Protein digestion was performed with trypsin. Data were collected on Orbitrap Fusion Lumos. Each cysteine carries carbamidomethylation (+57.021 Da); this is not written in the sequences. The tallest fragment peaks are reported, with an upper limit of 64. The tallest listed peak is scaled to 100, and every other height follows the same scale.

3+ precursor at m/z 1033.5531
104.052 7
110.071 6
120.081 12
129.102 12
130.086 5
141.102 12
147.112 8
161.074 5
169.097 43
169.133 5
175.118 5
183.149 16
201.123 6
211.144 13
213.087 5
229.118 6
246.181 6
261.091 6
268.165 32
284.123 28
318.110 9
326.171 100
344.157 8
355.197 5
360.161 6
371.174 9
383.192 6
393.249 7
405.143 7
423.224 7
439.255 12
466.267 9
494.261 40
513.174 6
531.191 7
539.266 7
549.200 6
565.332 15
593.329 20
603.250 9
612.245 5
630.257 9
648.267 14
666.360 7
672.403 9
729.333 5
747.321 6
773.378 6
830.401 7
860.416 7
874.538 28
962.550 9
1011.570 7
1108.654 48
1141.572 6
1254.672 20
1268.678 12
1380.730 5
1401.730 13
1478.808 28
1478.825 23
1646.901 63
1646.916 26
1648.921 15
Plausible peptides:
1. GSSGMEVVLPLDPAVPAPLCPHGPTLLFVK (prob. 0.90)
Modifications: only the fixed ones | Explained intensity: 60% | Observed mass: 3097.637 Da | Stretches of unproven order: G1-E6, P10-V15, P16-A17, P18-L19, P21-H22, P24-L27
Marked peaks: 147.112 y1, 246.181 y2, 393.249 y3, 874.538 y8, 1108.654 y10, 1268.678 y11, 1478.825 y13, 1646.916 y15, 549.200 b6, 648.267 b7, 747.321 b8, 860.416 b9, 1141.572 b23²⁺, 129.102 y1-H2O, 130.086 y1-NH3, 531.191 b6-H2O, 630.257 b7-H2O, 729.333 b8-H2O, 268.165 int PAV, 284.123 int DPA, 318.110 int GME, 326.171 int PLD, 360.161 int MEV, 371.174 int PLC, 383.192 int DPAV, 405.143 int SGME, 423.224 int PLDP, 439.255 int LPLD, 494.261 int PLDPA, 539.266 int PAPLC, 593.329 int PLDPAV, 104.052 imm(M), 110.071 imm(H), 120.081 imm(F)